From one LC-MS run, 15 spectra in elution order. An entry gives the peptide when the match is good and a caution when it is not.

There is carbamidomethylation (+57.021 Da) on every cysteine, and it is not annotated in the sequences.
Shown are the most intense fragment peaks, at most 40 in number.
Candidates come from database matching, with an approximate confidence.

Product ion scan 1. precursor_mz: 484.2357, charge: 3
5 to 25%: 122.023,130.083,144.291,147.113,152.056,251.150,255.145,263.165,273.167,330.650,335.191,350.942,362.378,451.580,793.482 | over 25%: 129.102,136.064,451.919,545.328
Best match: HLS(ph)ESSGKPLSTK [30%]; or HLSES(ph)SGKPLSTK [30%]; or HLSESS(ph)GKPLSTK [25%]
Too few site-determining ions to place the modification firmly.
Organism: Homo sapiens | Precursor neutral mass: 1449.685 Da
Identified fragments, assuming the first:
ion	m/z
y1	147.113
y3	335.191
y5	545.328
y5++	273.167
b2	251.150
y1-H2O	129.102
precursor-H3PO4+++	451.580

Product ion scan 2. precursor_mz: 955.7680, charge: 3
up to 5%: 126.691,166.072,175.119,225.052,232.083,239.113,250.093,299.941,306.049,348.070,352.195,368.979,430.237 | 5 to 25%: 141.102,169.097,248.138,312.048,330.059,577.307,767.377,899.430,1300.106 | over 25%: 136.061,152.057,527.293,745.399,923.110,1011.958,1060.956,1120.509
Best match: APPQTHLPSGASSGTGSASATHGGGS(ph)PPGTR [30%]; or APPQTHLPSGASSGTGSASAT(ph)HGGGSPPGTR [5%]; or another sequence or form [65%]
Too few site-determining ions to place the modification firmly.
Precursor neutral mass: 2864.282 Da
Identified fragments, assuming the first:
ion	m/z
y1	175.119
y4	430.237
y5	527.293
y24++	1060.956
b2	169.097
b7	745.399
b17++	767.377
y24-H3PO4++	1011.958
y29-H3PO4++	1300.106
b3-H2O	248.138
a2	141.102
precursor-H3PO4+++	923.110
internal TH	239.113
internal THL	352.195
internal PQTHL	577.307

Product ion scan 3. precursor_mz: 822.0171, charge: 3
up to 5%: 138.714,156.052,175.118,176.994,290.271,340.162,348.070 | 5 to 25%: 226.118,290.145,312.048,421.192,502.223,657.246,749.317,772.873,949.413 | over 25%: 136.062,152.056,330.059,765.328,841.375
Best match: RGS(ph)TTSIPSPQSDGGDPNQPDDR [20%]; or RGSTTS(ph)IPSPQSDGGDPNQPDDR [15%]; or RGSTT(ph)SIPSPQSDGGDPNQPDDR [10%]; or RGST(ph)TSIPSPQSDGGDPNQPDDR [10%]; or another sequence or form [45%]
Too few site-determining ions to place the modification firmly.
Precursor neutral mass: 2463.029 Da
Identified fragments, assuming the first:
ion	m/z
y1	175.118
y2	290.145
y4	502.223
y7	841.375
y7++	421.192
y14++	749.317
b7-H2O	765.328
b9-H2O	949.413
internal PNQ	340.162

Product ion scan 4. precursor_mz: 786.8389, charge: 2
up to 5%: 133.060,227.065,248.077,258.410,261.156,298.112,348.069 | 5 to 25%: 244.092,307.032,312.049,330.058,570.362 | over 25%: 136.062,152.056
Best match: DQTAS(ph)APAT(ph)PLVNK [35%]; or DQT(ph)ASAPAT(ph)PLVNK [15%]; or DQT(ph)AS(ph)APATPLVNK [10%]; or another sequence or form [40%]
Too few site-determining ions to place the modification firmly.
Precursor neutral mass: 1571.663 Da
Identified fragments, assuming the first:
ion	m/z
y2	261.156
y5	570.362
b2	244.092
b2-NH3	227.065

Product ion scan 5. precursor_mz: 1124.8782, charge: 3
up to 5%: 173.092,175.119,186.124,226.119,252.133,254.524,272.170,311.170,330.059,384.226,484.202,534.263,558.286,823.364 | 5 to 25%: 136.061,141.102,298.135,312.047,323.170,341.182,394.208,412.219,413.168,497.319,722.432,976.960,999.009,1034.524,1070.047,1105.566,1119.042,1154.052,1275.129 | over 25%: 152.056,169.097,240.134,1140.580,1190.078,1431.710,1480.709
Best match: TAPAAPAEDAVAAAAAAPSEPSEPSRPS(ph)PQPKPR [70%]; or TAPAAPAEDAVAAAAAAPSEPSEPS(ph)RPSPQPKPR [5%]; or TAPAAPAEDAVAAAAAAPS(ph)EPSEPSRPSPQPKPR [5%]; or another sequence or form [20%]
Too few site-determining ions to place the modification firmly.
Organism: Homo sapiens | Precursor neutral mass: 3371.613 Da
Identified fragments, assuming the first:
ion	m/z
y1	175.119
y2	272.170
y4	497.319
y6	722.432
y17++	976.960
y21++	1119.042
y23++	1190.078
y25++	1275.129
b2	173.092
b4	341.182
b5	412.219
y19-H3PO4++	999.009
y20-H3PO4++	1034.524
y21-H3PO4++	1070.047
y22-H3PO4++	1105.566
b3-H2O	252.133
b4-H2O	323.170
b5-H2O	394.208
a5	384.226
internal APA	240.134
internal APAA	311.170
internal PAED	413.168
internal PAEDA	484.202

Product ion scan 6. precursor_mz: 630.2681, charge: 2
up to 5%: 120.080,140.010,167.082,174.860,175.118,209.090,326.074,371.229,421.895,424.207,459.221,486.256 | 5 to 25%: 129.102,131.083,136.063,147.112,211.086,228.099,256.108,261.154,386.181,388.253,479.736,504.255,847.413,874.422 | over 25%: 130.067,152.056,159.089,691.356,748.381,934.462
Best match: S(ph)ASWGSTDQLK [70%]; or SAS(ph)WGSTDQLK [25%]
Too few site-determining ions to place the modification firmly.
Organism: Homo sapiens | Precursor neutral mass: 1258.522 Da
Identified fragments, assuming the first:
ion	m/z
y1	147.112
y3	388.253
y6	691.356
y7	748.381
y8	934.462
b3	326.074
y1-H2O	129.102
y3-NH3	371.229
y4-NH3	486.256
y8-NH3++	459.221
b3-H3PO4	228.099
a1	140.010
immonium W	159.089

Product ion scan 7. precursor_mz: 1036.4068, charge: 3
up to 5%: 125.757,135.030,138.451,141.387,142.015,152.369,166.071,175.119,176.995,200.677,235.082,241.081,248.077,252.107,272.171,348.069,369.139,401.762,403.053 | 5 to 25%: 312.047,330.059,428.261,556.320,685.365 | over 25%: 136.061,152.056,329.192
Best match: NHS(ph)VNEEEQEEQGEGSEDEWEQVGPR [45%]; or NHSVNEEEQEEQGEGS(ph)EDEWEQVGPR [40%]
Too few site-determining ions to place the modification firmly.
Organism: Homo sapiens | Precursor neutral mass: 3106.199 Da
Identified fragments, assuming the first:
ion	m/z
y1	175.119
y2	272.171
y3	329.192
y4	428.261
y5	556.320
y6	685.365
b2	252.107
b2-NH3	235.082

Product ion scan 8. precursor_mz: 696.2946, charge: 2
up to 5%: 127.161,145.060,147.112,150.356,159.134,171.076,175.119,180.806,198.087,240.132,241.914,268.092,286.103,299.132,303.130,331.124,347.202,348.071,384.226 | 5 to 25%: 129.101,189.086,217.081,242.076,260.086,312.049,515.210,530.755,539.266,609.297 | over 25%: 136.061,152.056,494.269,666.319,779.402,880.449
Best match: TDS(ph)QTIGDFATR [99%]
Formula: C54H87N16O25P | Monoisotopic mass: 1390.5766 Da | Mass error: -1.4 ppm | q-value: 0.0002 | Organism: Homo sapiens | Precursor neutral mass: 1390.575 Da | Order not fixed by the main ion series: T1-D2, S3-Q4, A10-T11
Identified fragments:
ion	m/z
y1	175.119
y3	347.202
y4	494.269
y5	609.297
y6	666.319
y7	779.402
y8	880.449
b2	217.081
y10-H3PO4++	539.266
b3-H3PO4	286.103
b5-H3PO4	515.210
a2	189.086

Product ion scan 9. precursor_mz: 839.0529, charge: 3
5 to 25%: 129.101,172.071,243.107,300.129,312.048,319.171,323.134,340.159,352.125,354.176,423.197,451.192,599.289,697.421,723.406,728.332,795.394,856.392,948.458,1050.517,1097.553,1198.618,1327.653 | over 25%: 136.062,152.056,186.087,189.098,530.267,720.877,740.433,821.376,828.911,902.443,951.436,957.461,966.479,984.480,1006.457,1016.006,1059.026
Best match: GGGQSVQFTDIETLKQES(ph)PNGSR [99%]
Formula: C101H164N31O42P | Monoisotopic mass: 2514.1388 Da | Mass error: -0.8 ppm | Organism: Homo sapiens | Precursor neutral mass: 2514.137 Da | Order not fixed by the main ion series: S5-Q7, F8-S18, P19-N20, G21-R23
Identified fragments:
ion	m/z
y3	319.171
y5	530.267
y16++	951.436
b3	172.071
b4	300.129
y6-H3PO4	599.289
y7-H3PO4	728.332
y8-H3PO4	856.392
y9-H3PO4	984.480
y11-H3PO4	1198.618
y12-H3PO4	1327.653
y13-H3PO4++	720.877
y15-H3PO4++	828.911
y16-H3PO4++	902.443
y17-H3PO4++	966.479
y17-H2O++	1006.457
y18-H3PO4++	1016.006
internal GQ	186.087
internal GGQ	243.107

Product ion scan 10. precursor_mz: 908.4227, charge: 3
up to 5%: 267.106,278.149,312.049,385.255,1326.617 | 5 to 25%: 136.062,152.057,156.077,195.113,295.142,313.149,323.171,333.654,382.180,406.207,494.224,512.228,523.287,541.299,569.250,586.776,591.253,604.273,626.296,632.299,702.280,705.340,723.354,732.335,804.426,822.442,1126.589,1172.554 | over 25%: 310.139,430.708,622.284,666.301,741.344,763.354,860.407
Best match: ATLGPTPTT(ph)PPQPPDPSQPPPGPMQH [65%]; or ATLGPTPT(ph)TPPQPPDPSQPPPGPMQH [20%]; or another sequence or form [15%]
Too few site-determining ions to place the modification firmly.
Organism: Homo sapiens | Precursor neutral mass: 2722.246 Da
Identified fragments, assuming the first:
ion	m/z
y1	156.077
y4	512.228
y5	569.250
y6	666.301
y6++	333.654
y7	763.354
y7++	382.180
y8	860.407
y8++	430.708
y11	1172.554
y11++	586.776
y14++	741.344
y25++	1326.617
b6	541.299
y2-NH3	267.106
y14-H2O++	732.335
b6-H2O	523.287
b9-H3PO4	822.442
internal PP	195.113
internal PSQ-H2O	295.142
internal PPD	310.139
internal PSQ	313.149
internal PPQ	323.171
internal PPDPS	494.224
internal PPDPSQ	622.284
internal PPQPPD	632.299
internal PTT(ph)PPQ	702.280

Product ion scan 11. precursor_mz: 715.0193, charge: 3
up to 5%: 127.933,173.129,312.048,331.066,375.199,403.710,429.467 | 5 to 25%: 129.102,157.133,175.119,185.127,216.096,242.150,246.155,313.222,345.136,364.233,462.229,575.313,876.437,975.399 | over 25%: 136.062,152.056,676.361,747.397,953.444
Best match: LLHPS(ph)PDLVSQEATLSEAR [98%]
Formula: C89H148N25O34P | Monoisotopic mass: 2142.0358 Da | Mass error: +0.1 ppm | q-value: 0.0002 | Organism: Homo sapiens | Precursor neutral mass: 2142.036 Da | Order not fixed by the main ion series: L1-H3, P4-L8, V9-Q11
Identified fragments:
ion	m/z
y1	175.119
y2	246.155
y3	375.199
y4	462.229
y5	575.313
y6	676.361
y7	747.397
y8	876.437
b3	364.233
b8	953.444
internal SQ	216.096
internal SQE	345.136

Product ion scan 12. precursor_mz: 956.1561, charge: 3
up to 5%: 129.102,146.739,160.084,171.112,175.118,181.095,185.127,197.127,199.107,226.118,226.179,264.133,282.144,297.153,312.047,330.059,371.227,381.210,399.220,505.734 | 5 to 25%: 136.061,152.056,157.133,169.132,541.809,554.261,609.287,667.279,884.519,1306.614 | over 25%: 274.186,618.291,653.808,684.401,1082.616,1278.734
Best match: AIPTVNHSGTFS(ph)PQAPVPTTVPVVDVR [70%]; or AIPTVNHS(ph)GTFSPQAPVPTTVPVVDVR [10%]; or AIPT(ph)VNHSGTFSPQAPVPTTVPVVDVR [5%]; or AIPTVNHSGT(ph)FSPQAPVPTTVPVVDVR [5%]
Too few site-determining ions to place the modification firmly.
Organism: Homo sapiens | Precursor neutral mass: 2865.446 Da
Identified fragments, assuming the first:
ion	m/z
y1	175.118
y2	274.186
y6	684.401
y8	884.519
y10	1082.616
y10++	541.809
y12	1278.734
b2	185.127
a2	157.133
internal PV-CO	169.132
internal PT-CO	171.112
internal PT-H2O	181.095
internal PV	197.127
internal PT	199.107
internal PQ	226.118
internal PQA	297.153
internal VPTT	399.220

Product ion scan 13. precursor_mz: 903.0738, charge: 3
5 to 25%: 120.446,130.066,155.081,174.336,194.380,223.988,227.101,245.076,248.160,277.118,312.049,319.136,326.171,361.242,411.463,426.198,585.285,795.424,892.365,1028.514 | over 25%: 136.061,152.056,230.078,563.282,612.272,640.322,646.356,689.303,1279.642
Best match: FEEVEEEPEVIPGPPSES(ph)PGMLTK [75%]; or FEEVEEEPEVIPGPPS(ph)ESPGMLTK [15%]
Too few site-determining ions to place the modification firmly.
Organism: Homo sapiens | Precursor neutral mass: 2706.200 Da
Identified fragments, assuming the first:
ion	m/z
y2	248.160
y3	361.242
y6	646.356
y11++	612.272
y13++	689.303
b2	277.118
b7	892.365
y10-H3PO4	1028.514
y11-H3PO4++	563.282
y13-H3PO4	1279.642
y13-H3PO4++	640.322
internal PG	155.081
internal EP	227.101
internal PEV	326.171

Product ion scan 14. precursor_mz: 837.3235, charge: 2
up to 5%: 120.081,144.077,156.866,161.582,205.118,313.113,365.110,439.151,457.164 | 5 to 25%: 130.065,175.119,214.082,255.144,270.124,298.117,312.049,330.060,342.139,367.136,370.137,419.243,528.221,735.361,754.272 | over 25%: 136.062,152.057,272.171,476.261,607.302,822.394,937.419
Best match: (pyro)-QWS(ph)GSQDSQMGFPR [80%]; or (pyro)-QWSGS(ph)QDSQMGFPR [20%]
Too few site-determining ions to place the modification firmly.
Organism: Homo sapiens | Precursor neutral mass: 1672.632 Da
Identified fragments, assuming the first:
ion	m/z
y1	175.119
y2	272.171
y3	419.243
y4	476.261
y5	607.302
y6	735.361
y7	822.394
y8	937.419
b2	298.117
y2-NH3	255.144
b3-H3PO4	367.136
b7-H3PO4	754.272
a2	270.124
immonium F	120.081

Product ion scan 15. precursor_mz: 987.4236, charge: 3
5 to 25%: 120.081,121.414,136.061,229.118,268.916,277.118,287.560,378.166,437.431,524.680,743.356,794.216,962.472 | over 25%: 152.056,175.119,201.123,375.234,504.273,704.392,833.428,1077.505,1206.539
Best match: DLFETGLEDENNS(ph)PLEDEESLESIR [85%]; or another sequence or form [15%]
Formula: C120H187N30O55P | Monoisotopic mass: 2959.2496 Da | Mass error: -0.2 ppm | Organism: Homo sapiens | Precursor neutral mass: 2959.249 Da | Order not fixed by the main ion series: D1-L2, F3-L15, S20-L21, S23-I24
Identified fragments:
ion	m/z
y1	175.119
y3	375.234
y4	504.273
y6	704.392
y7	833.428
y8	962.472
y9	1077.505
y10	1206.539
b2	229.118
y13-H3PO4++	743.356
a2	201.123
internal FE	277.118
internal FET	378.166
immonium F	120.081

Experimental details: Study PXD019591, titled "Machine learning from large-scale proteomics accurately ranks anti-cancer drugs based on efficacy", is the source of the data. In terms of species, the sample is from Homo sapiens. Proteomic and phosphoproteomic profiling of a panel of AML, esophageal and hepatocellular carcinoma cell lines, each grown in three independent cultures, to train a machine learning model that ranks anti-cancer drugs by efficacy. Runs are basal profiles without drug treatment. Recorded for this sample: material: cancer cell line. Digested with trypsin. Spectra were acquired on Q Exactive Plus.